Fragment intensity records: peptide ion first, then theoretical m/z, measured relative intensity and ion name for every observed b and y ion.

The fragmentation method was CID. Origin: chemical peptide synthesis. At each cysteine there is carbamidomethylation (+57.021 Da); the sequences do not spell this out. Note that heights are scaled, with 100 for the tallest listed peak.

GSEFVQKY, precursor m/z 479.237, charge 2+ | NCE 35
145.061 2 b2
182.081 75 y1
269.155 20 y4²⁺
274.103 6 b3
310.176 44 y2
388.701 38 b7²⁺
407.211 11 y6²⁺
421.172 30 b4
438.235 38 y3
450.727 11 y7²⁺
520.240 31 b5
537.303 31 y4
648.299 36 b6
684.372 36 y5
776.394 100 b7
813.414 11 y6

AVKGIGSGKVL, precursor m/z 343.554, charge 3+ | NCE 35
132.102 9 y1
171.113 21 b2
208.647 1 y4²⁺
231.170 3 y2
235.160 3 b5²⁺
252.163 28 y5²⁺
263.671 5 b6²⁺
280.674 26 y6²⁺
299.208 4 b3
307.187 6 b7²⁺
335.698 9 b8²⁺
337.216 100 y7²⁺
356.229 5 b4
359.265 1 y3
399.745 2 b9²⁺
416.287 24 y4
429.774 97 y9²⁺
449.279 21 b10²⁺
469.313 26 b5
479.308 23 y10²⁺
503.319 10 y5
526.335 8 b6
560.340 7 y6

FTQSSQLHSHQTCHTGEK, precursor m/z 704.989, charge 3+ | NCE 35
249.123 6 b2
377.182 1 b3
434.225 3 y4
464.214 2 b4
480.714 2 y8²⁺
549.243 3 y9²⁺
571.283 2 y5
577.273 3 b10²⁺
592.759 9 y10²⁺
641.302 4 b11²⁺
661.289 14 y11²⁺
679.305 3 b6
691.826 2 b12²⁺
717.831 6 y12²⁺
731.314 2 y6
781.860 9 y13²⁺
792.389 2 b7
825.376 15 y14²⁺
832.362 6 y7
840.371 3 b14²⁺
868.892 100 y15²⁺
890.895 2 b15²⁺
929.448 3 b8
932.921 61 y16²⁺
960.420 4 y8
983.445 20 y17²⁺
1016.480 1 b9
1153.538 1 b10
1184.511 1 y10

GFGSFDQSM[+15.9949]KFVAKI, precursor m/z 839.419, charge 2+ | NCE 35
260.197 9 y2
331.234 23 y3
430.302 14 y4
577.371 18 y5
611.246 23 b6
624.771 5 b11²⁺
665.347 18 y11²⁺
674.306 9 b12²⁺
705.466 32 y6
708.863 23 y12²⁺
709.824 18 b13²⁺
737.374 45 y13²⁺
739.305 9 b7
773.872 27 b14²⁺
810.908 9 y14²⁺
852.501 5 y7
939.533 23 y8
1067.592 36 y9
1101.467 14 b10
1182.619 23 y10
1248.535 23 b11
1329.687 14 y11
1347.604 100 b12
1418.641 86 b13

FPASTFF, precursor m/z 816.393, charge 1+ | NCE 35
245.128 11 b2
313.155 12 y2
316.166 18 b3
403.198 12 b4
501.234 8 y4
504.245 48 b5
572.271 3 y5
651.314 100 b6
669.324 33 y6

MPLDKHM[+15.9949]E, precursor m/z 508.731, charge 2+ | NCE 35
229.101 4 b2
295.096 14 y2
342.185 9 b3
361.686 2 b6²⁺
394.684 17 y6²⁺
432.155 12 y3
435.204 16 b7²⁺
443.210 100 y7²⁺
457.212 12 b4
560.250 12 y4
585.307 8 b5
675.277 13 y5
722.365 39 b6
788.361 19 y6
869.401 2 b7
885.413 19 y7

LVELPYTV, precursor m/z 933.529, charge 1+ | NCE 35
342.202 3 b3
455.286 6 b4
479.250 100 y4
552.339 3 b5
592.334 19 y5
715.403 16 b6
721.377 6 y6
816.450 39 b7

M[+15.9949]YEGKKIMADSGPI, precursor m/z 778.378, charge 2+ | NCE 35
229.155 26 y2
286.176 16 y3
311.106 16 b2
373.208 26 y4
440.149 21 b3
488.235 16 y5
559.272 26 y6
592.278 42 b10²⁺
623.329 16 y12²⁺
625.265 11 b5
635.794 21 b11²⁺
664.305 32 b12²⁺
690.313 47 y7
704.861 5 y13²⁺
712.831 63 b13²⁺
753.360 21 b6
803.397 16 y8
866.444 32 b7
931.492 37 y9
997.485 37 b8
1059.587 5 y10
1068.522 37 b9
1116.608 42 y11
1183.549 100 b10
1245.651 16 y12
1270.581 16 b11
1327.602 53 b12

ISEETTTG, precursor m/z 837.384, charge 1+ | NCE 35
330.166 5 b3
379.182 10 y4
459.209 29 b4
508.225 12 y5
560.256 45 b5
637.268 17 y6
661.304 69 b6
724.300 5 y7
762.352 100 b7

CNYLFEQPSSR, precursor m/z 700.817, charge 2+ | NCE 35
262.151 2 y2
275.081 11 b2
349.183 2 y3
438.144 45 b3
446.236 100 y4
551.228 32 b4
563.780 2 y9²⁺
574.294 38 y5
827.339 18 b6
850.405 89 y7
955.398 43 b7
963.489 43 y8
1126.553 21 y9
1139.483 2 b9
1226.515 2 b10

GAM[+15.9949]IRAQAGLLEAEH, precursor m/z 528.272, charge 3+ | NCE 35
156.077 2 y1
243.103 1 y4²⁺
273.147 1 b5²⁺
276.101 5 b3
285.119 2 y2
299.645 13 y5²⁺
308.665 1 b6²⁺
356.156 21 y3
372.695 12 b7²⁺
384.698 2 y7²⁺
389.185 2 b4
408.213 24 b8²⁺
420.217 6 y8²⁺
436.724 16 b9²⁺
484.246 9 y9²⁺
485.199 79 y4
493.266 85 b10²⁺
519.764 5 y10²⁺
545.286 6 b5
549.808 29 b11²⁺
598.283 100 y5
614.329 18 b12²⁺
616.324 7 b6
649.848 5 b13²⁺
654.357 34 y12²⁺
711.367 12 y6
714.369 6 b14²⁺
727.875 57 y13²⁺
744.382 9 b7
768.389 24 y7
815.419 5 b8
839.426 12 y8
872.441 11 b9
985.525 10 b10

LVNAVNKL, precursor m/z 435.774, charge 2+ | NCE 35
132.102 22 y1
260.197 20 y2
370.227 91 b7²⁺
374.240 59 y3
379.232 7 y7²⁺
398.240 28 b4
473.308 37 y4
497.308 39 b5
611.351 24 b6
739.446 100 b7

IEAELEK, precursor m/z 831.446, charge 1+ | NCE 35
243.134 10 b2
276.155 6 y2
314.171 22 b3
389.239 35 y3
443.214 46 b4
518.282 12 y4
556.298 21 b5
589.319 100 y5
685.340 26 b6
718.362 9 y6

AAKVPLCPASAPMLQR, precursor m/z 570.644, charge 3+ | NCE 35
271.176 1 b3
290.694 1 b6²⁺
303.178 2 y2
322.681 22 y5²⁺
358.200 5 y6²⁺
370.245 3 b4
370.710 41 b7²⁺
401.716 3 y7²⁺
416.262 4 y3
419.236 5 b8²⁺
454.755 41 b9²⁺
467.298 1 b5
485.761 94 y9²⁺
498.271 25 b10²⁺
533.789 100 b11²⁺
547.302 5 y4
580.382 8 b6
622.318 1 y11²⁺
644.355 90 y5
647.836 3 b13²⁺
670.844 11 y12²⁺
704.378 7 b14²⁺
715.392 14 y6
720.379 3 y13²⁺
740.412 50 b7
768.407 4 b15²⁺
784.426 8 y14²⁺
802.424 32 y7
873.461 4 y8
908.502 2 b9
970.514 22 y9
995.534 4 b10
1066.571 8 b11